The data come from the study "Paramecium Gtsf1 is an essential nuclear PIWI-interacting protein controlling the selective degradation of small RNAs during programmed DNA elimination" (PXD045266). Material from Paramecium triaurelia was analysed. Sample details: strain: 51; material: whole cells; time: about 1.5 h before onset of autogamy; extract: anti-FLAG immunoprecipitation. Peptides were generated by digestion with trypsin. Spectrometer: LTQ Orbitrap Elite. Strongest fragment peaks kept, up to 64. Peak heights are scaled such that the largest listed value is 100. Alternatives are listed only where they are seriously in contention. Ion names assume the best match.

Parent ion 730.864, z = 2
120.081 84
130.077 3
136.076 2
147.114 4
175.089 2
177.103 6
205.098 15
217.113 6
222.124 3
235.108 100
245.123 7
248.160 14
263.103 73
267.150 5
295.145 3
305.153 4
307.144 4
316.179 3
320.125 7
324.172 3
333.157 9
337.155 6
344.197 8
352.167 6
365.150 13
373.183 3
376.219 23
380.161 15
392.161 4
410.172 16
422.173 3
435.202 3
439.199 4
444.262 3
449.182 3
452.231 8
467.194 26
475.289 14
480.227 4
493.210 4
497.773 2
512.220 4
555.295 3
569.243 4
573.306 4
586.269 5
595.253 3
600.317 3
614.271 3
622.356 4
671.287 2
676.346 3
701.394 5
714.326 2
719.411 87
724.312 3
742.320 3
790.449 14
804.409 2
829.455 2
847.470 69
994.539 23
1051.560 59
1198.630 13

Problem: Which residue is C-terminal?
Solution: Lysine (K)

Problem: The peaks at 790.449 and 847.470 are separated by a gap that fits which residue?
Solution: A residue mass of 57.021, that of glycine (G), matches the observed gap of 57.021.

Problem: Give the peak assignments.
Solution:
147.114	y1 +K
248.160	y2 +T
376.219	y3 +Q
475.289	y4 +V
622.356	y5 +F
719.411	y6 +P
790.449	y7 +A
847.470	y8 +G
994.539	y9 +F
497.773	y9²⁺
1051.560	y10 +G
1198.630	y11 +F
263.103	b2 +DF
410.172	b3 +F
467.194	b4 +G
671.287	b6 +FG
742.320	b7 +A
701.394	y6-H2O
829.455	y8-H2O
392.161	b3-H2O
449.182	b4-H2O
724.312	b7-H2O
235.108	a2
439.199	a4
714.326	a7
177.103	internal FG-CO
205.098	internal FG
267.150	internal FF-CO
295.145	internal FF
333.157	internal GFGA
344.197	internal PFV
352.167	internal FFG
573.306	internal PFVQT
120.081	imm. F

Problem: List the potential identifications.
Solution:
1) DFFGFGAPFVQTK (confidence 0.99)

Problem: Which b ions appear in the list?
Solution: b2, b3, b4, b6 and b7.

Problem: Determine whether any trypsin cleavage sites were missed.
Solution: Count: 0.